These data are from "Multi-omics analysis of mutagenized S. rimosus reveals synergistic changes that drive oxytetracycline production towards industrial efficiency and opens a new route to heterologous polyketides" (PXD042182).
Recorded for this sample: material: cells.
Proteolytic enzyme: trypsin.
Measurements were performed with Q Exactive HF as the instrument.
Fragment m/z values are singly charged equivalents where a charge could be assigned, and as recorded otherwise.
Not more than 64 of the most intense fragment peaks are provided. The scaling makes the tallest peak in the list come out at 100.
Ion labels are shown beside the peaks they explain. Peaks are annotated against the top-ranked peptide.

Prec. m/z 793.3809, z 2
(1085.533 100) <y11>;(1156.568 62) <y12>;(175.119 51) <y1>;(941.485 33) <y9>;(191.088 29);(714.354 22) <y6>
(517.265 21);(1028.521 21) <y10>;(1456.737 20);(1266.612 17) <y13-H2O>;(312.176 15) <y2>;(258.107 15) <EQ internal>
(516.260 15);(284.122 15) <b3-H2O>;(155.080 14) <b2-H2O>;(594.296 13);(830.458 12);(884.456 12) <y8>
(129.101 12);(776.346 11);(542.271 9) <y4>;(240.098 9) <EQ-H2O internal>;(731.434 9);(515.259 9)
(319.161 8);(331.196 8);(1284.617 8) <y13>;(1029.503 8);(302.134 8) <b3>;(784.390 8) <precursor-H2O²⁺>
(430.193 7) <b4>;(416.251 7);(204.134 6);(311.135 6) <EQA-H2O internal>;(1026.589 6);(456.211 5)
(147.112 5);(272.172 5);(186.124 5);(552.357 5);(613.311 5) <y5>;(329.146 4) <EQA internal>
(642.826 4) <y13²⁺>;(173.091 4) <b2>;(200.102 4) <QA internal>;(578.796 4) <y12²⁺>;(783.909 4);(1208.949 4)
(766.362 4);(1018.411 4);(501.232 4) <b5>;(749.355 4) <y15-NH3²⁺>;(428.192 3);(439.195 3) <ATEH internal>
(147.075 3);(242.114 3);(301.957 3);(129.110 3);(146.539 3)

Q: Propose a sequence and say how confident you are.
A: ATEQAGSGGLTATEHR (99%)

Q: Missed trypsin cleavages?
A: The peptide contains none.

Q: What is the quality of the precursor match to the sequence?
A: Taking 793.3819 as the calculated m/z, the error equals -1.2 ppm.

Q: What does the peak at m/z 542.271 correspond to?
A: The peak at m/z 542.271 comes from y4, that is, the last 4 residues (TEHR), charge 1+.

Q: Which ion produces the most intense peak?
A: mz=1085.533; ion=y11; description=the last 11 residues (GSGGLTATEHR), charge 1+